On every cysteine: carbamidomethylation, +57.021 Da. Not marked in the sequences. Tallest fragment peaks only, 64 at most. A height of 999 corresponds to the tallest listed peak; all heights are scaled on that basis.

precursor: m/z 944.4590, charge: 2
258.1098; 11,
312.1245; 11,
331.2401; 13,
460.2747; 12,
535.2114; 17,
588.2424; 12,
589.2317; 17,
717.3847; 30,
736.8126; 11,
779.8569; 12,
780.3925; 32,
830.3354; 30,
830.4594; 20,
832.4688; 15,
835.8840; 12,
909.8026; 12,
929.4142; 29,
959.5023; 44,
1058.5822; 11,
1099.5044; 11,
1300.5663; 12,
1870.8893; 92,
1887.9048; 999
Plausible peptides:
1) ANGSFESHVELEQELAK: 0.99
Modified residues: none | Elemental formula: C81H126N22O30 | Explained intensity: 85% | Bond coverage: 8 of 16 | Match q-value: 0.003 | Protein match: Serine palmitoyltransferase (spt, A0A0H3C7E9) | Position in protein: 83-99 | Organism: Caulobacter vibrioides | Precursor neutral mass: 1886.903 Da | Order not fixed by the main ion series: A1-H8, A16-K17
Fragment annotation: 331.2401: y_3, 460.2747: y_4, 717.3847: y_6, 830.4594: y_7, 959.5023: y_8, 1058.5822: y_9, 830.3354: b_8, 929.4142: b_9, 1300.5663: b_12, 835.8840: b_15²⁺, 312.1245: b_4-H2O, 588.2424: b_6-H2O, 589.2317: b_6-NH3, 1887.9048: precursor

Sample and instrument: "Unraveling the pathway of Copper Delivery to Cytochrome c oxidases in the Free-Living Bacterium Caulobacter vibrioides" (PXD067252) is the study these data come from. Source species: Caulobacter vibrioides NA1000. Proteins were cut into peptides with trypsin. The spectra were recorded on timsTOF Pro.